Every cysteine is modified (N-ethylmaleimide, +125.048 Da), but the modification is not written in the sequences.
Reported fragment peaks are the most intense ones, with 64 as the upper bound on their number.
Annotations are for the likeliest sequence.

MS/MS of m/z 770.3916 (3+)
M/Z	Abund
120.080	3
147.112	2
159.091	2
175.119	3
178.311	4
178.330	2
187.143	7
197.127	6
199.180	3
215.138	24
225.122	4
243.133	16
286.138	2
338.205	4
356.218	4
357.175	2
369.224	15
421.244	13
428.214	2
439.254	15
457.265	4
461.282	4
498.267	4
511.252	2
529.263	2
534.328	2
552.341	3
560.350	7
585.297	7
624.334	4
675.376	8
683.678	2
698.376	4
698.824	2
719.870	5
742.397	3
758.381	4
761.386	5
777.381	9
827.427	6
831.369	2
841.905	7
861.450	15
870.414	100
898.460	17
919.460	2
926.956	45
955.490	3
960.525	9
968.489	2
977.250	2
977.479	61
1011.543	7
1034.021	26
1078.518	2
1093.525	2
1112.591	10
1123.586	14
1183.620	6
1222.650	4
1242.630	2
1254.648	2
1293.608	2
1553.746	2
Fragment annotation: 147.112 [y1]; 159.091 [imm W]; 215.138 [a2]; 225.122 [b2-H2O]; 243.133 [b2]; 338.205 [b3-H2O]; 356.218 [b3]; 439.254 [b4-H2O]; 457.265 [b4]; 461.282 [y4]; 552.341 [b5-H2O]; 560.350 [y5]; 675.376 [y6]; 719.870 [y12++]; 777.381 [y13++]; 841.905 [y14++]; 861.450 [y7]; 870.414 [y15++]; 926.956 [y16++]; 960.525 [y8]; 977.479 [y17++]; 1034.021 [y18++]; 1123.586 [y9]; 1222.650 [y10]; 1553.746 [y13]
Ranked matches:
1. ELLTLGEDSEVYVWDVGTRK, almost certain
Molecular formula: C103H161N25O35
Monoisotopic mass: 2308.1587 Da
Precursor error: -2.5 ppm
Cleavages seen: 15 of 19
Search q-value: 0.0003
Another precursor seems to contribute: GDLAATLAELSEPPR/2 at m/z 770.40, with 175.119 [y1]; 286.138 [b3]; 357.175 [b4]; 369.224 [y3]; 428.214 [b5]; 498.267 [y4]; 529.263 [b6]; 585.297 [y5]; 827.427 [y7]; 898.460 [y8]; 1011.543 [y9]; 1112.591 [y10]

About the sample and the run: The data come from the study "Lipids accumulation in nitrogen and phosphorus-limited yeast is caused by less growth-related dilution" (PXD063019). Species in the dataset: Yarrowia lipolytica and Rhodotorula toruloides. Peptides were produced with trypsin as the protease. Fragment ions were generated by HCD.